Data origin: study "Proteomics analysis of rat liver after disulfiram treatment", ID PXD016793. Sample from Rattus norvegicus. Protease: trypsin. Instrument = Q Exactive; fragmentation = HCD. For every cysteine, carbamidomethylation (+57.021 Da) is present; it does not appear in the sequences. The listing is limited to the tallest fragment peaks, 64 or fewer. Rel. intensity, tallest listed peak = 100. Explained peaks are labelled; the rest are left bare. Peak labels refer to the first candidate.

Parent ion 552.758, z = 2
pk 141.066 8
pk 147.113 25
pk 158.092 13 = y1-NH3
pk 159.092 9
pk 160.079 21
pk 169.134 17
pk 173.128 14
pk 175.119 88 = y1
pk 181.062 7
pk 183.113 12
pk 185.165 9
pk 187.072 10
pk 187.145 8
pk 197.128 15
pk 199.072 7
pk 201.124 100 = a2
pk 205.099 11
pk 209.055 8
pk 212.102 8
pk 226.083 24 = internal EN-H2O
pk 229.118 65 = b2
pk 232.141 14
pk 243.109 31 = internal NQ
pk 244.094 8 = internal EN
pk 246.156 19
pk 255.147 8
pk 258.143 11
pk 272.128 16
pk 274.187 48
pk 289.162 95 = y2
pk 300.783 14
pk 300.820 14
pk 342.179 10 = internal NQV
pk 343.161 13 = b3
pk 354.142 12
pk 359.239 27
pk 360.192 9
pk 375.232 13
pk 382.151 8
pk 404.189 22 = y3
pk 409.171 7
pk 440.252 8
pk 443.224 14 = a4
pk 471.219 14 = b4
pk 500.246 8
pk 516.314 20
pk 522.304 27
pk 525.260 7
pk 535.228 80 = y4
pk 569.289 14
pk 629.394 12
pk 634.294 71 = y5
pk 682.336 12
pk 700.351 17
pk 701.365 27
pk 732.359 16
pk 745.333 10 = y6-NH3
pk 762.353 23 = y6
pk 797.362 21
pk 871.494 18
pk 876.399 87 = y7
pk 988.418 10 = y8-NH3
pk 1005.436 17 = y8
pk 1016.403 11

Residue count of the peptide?
It has 9 residues.

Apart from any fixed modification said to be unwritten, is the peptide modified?
None to report.

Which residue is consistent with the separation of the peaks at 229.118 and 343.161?
Spacing 114.043 -> asparagine (N), residue mass 114.043.

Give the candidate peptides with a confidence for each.
VENQVMDNR (confidence 0.99)

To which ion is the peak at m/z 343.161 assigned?
The ion b3 gives the peak at m/z 343.161; it corresponds to the first 3 residues (VEN), charge 1+.

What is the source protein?
Glutathione S-transferase Mu 1 (Gstm1, P04905), residues 100 to 108 (shared; other genes: 2).

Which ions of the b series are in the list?
b2, b3 and b4.